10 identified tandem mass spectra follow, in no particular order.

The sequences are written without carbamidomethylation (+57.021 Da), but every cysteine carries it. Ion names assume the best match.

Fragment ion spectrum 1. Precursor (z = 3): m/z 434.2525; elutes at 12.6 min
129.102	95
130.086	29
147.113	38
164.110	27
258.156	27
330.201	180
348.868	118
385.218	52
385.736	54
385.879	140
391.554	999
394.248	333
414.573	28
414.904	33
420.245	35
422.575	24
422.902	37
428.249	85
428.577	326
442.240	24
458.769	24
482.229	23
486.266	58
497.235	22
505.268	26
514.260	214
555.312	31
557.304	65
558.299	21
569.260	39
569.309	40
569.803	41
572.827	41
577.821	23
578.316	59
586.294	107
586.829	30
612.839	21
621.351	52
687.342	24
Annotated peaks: y1 +K (147.113), y6^2+ (394.248), y7^2+ +E (458.769), y9^2+ +VE (572.827), b3 +RVE (385.218), b4 +E (514.260), b9^2+ (577.821), y1-18 (129.102), y1-17 (130.086), y6-17^2+ (385.736), b4-17 (497.235), b9-17^2+ (569.309), a4 (486.266), p-18^3+ (428.249), p-17^3+ (428.577)
Interpretation: RVEELRRSQK (prob. 90%)

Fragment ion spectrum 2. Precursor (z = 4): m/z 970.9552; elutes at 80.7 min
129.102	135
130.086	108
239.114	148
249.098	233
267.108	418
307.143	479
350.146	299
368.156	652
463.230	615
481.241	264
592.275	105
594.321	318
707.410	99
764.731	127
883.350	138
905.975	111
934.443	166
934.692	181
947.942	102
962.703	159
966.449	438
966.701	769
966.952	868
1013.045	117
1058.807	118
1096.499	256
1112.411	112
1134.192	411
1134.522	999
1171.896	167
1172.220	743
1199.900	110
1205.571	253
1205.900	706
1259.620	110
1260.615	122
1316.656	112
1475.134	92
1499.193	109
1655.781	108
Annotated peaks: y2 +CK (307.143), y4 +GV (463.230), y5 +E (592.275), y7 +CM (883.350), y9 +ND (1112.411), y27^3+ (1058.807), y28^3+ +L (1096.499), y29^3+ +L (1134.192), y30^3+ +I (1171.896), y31^3+ +T (1205.571), b2 +[Acetyl]-SH (267.108), b3 +T (368.156), b4 +I (481.241), b5 +L (594.321), b6 +L (707.410), y1-18 (129.102), y1-17 (130.086), b2-18 (249.098), b3-18 (350.146), a2 (239.114), p-18^4+ (966.449), p-17^4+ (966.701), p-17^4+ M+1 (966.952), y29^3+ M+1 (1134.522), y31^3+ M+1 (1205.900)
Interpretation: [Acetyl]-SHTILLVQPGPRPETRTYSDYESVNDCMEGVCK (prob. 90%)

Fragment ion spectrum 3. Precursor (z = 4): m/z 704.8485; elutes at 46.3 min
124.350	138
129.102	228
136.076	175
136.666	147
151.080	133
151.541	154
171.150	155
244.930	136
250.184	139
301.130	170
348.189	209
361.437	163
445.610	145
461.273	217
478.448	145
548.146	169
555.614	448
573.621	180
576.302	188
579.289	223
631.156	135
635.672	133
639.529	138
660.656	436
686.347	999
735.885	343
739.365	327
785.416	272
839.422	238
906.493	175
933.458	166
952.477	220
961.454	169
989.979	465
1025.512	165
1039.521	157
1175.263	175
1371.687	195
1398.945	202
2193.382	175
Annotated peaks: y3 +SNK (348.189), y4 +I (461.273), y5 +D (576.302), y6 +Y (739.365), y9 +GGV (952.477), y23^3+ (839.422), b2 +YH (301.130), b14^3+ (555.614), b15^3+ +A (579.289), b18^2+ +EGG (989.979), b19^2+ +V (1039.521), y1-18 (129.102), Y immonium (136.076)
Interpretation: YHLQVRGTRGEHTEAEGGVYDISNK (prob. 90%)

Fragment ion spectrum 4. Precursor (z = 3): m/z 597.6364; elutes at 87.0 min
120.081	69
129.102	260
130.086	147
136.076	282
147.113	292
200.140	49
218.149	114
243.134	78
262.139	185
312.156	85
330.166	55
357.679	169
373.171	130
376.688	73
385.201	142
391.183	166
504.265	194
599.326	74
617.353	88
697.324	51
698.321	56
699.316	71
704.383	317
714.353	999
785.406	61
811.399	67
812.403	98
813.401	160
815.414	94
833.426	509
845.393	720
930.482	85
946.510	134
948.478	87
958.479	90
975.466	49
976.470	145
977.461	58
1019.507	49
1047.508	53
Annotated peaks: y1 +K (147.113), y2 +D (262.139), y3 +E (391.183), y4 +L (504.265), y5 +L (617.353), y6 +S (704.383), y7 +E (833.426), y8 +I (946.510), y12^2+ (697.324), b5 (599.326), b6 +D (714.353), b6^2+ (357.679), b7 +M (845.393), b8 +I (958.479), y1-18 (129.102), y1-17 (130.086), y3-18 (373.171), y7-18 (815.414), a8 (930.482), int IE (243.134), int IES-18 (312.156), int IES (330.166)
Interpretation: LRQSNDMIESLLEDK (prob. 99%)

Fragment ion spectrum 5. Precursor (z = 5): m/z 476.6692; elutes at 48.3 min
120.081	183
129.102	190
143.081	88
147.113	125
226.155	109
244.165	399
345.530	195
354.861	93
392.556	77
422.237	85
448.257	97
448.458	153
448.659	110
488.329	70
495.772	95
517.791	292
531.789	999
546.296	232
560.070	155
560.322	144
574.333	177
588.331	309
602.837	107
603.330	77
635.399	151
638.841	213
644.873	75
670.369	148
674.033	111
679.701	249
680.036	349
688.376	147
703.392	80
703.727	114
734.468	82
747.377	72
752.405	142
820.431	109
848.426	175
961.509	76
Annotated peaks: y1 +K (147.113), y2 +P (244.165), y8^2+ (422.237), y9^2+ +F (495.772), y10^2+ +T (546.296), y11^2+ +L (602.837), b8^2+ (531.789), b8^3+ (354.861), b9^2+ +L (588.331), b9^3+ (392.556), b10^2+ +L (644.873), b17^3+ (679.701), y1-18 (129.102), y2-18 (226.155), F immonium (120.081), b17^3+ M+1 (680.036)
Interpretation: AHRLYRQHLLTFGARESVPK (prob. 90%)

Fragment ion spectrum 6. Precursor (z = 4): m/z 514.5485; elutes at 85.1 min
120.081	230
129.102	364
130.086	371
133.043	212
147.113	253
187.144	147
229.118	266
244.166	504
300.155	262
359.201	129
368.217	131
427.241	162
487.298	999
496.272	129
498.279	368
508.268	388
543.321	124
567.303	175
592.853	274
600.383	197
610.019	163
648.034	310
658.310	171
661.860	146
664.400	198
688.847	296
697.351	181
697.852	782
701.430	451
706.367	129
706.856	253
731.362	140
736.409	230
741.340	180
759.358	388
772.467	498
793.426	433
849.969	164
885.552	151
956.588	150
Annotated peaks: y1 +K (147.113), y2 +P (244.166), y16^3+ (610.019), y17^3+ +N (648.034), b15^2+ (849.969), y1-18 (129.102), y1-17 (130.086), F immonium (120.081)
Interpretation: LNTRLFVIRGNAIDDLPK (prob. 90%)

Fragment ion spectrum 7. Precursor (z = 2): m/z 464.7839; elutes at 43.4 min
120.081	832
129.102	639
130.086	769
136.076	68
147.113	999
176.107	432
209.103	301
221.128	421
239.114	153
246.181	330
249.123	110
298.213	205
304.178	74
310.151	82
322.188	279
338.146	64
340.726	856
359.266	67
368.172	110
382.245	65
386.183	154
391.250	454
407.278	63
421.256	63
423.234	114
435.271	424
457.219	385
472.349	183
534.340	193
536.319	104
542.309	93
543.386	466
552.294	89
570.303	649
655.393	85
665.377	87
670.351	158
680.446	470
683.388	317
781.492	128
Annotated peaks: y1 +K (147.113), y2 +V (246.181), y3 +I (359.266), y4 +L (472.349), y5 +A (543.386), y6 +H (680.446), y6^2+ (340.726), y7 +T (781.492), y7^2+ (391.250), b2 +FT (249.123), b3 +H (386.183), b4 +A (457.219), b5 +L (570.303), b6 +I (683.388), y1-18 (129.102), y1-17 (130.086), y7-18^2+ (382.245), b3-18 (368.172), b5-18 (552.294), b6-18 (665.377), a2 (221.128), a5 (542.309), a6 (655.393), int HA (209.103), int TH (239.114), int ALI (298.213), int THA (310.151), int HAL (322.188), int THAL (423.234), int HALI (435.271), F immonium (120.081)
Interpretation: FTHALIVK (prob. 99%)

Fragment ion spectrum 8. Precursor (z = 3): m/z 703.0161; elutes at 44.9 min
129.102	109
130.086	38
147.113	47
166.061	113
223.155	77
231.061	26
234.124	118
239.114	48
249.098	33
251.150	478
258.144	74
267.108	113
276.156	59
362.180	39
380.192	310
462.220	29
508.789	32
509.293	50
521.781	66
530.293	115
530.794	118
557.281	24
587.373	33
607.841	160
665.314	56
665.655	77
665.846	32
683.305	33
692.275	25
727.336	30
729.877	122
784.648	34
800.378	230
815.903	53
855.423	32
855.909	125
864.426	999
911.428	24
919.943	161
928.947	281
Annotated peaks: y1 +K (147.113), y4 +RRQ (587.373), y9^2+ (607.841), y11^2+ +ED (729.877), y13^2+ +GD (815.903), y14^2+ +P (864.426), y15^2+ +E (928.947), b2 +LH (251.150), b3 +E (380.192), y1-18 (129.102), y1-17 (130.086), y2-17 (258.144), y14-18^2+ (855.423), y14-17^2+ (855.909), y15-18^2+ (919.943), b3-18 (362.180), a2 (223.155), int HE-28 (239.114), int HE-18 (249.098), int HE (267.108)
Interpretation: LHEPGDEDQLWAERRQK (prob. 90%)

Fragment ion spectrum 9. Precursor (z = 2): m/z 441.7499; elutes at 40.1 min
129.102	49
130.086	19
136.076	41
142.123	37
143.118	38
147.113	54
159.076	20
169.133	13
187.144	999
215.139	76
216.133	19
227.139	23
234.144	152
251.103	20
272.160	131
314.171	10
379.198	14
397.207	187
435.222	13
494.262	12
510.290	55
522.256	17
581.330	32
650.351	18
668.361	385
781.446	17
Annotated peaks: y1 +K (147.113), y2 +S (234.144), y3 +Y (397.207), y4 +I (510.290), y5 +A (581.330), y6 +S (668.361), y7 +I (781.446), b2 +TI (215.139), y1-18 (129.102), y1-17 (130.086), y2-18 (216.133), y3-18 (379.198), y6-18 (650.351), a2 (187.144), int SA (159.076), int YS (251.103), int ISA (272.160), int SAIY (435.222), Y immonium (136.076)
Interpretation: TISAIYSK (prob. 99%)

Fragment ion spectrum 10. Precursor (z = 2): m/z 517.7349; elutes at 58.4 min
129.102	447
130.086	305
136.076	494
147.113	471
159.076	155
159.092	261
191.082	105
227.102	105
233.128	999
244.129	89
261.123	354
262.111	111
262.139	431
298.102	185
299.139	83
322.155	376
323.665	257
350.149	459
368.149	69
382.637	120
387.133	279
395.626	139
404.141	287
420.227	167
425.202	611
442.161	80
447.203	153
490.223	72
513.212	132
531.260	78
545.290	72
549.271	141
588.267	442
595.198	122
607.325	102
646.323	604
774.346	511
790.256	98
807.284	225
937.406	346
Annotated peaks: y1 +K (147.113), y2 +D (262.139), y3 +Y (425.202), y4 +Y (588.267), y5 +W (774.346), y6 +Y (937.406), b2 +PY (261.123), b3 +W (447.203), y1-18 (129.102), y1-17 (130.086), y2-18 (244.129), a2 (233.128), int YW-28 (322.155), int YW (350.149), int YYD (442.161), int YWY (513.212), Y immonium (136.076), W immonium (159.092)
Interpretation: PYWYYDK (prob. 99%)

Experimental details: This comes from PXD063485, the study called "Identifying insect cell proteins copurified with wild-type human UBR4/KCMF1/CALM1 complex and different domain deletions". The material is from Trichoplusia ni. Recorded for this sample: strain: High Five cells; material: purified recombinant human UBR4/KCMF1/CALM1 complex with copurified insect proteins; extract: HisTrap affinity and size-exclusion purification. The proteins had been digested by trypsin. Fragmentation was carried out by HCD, with Orbitrap Exploris 480 as the instrument.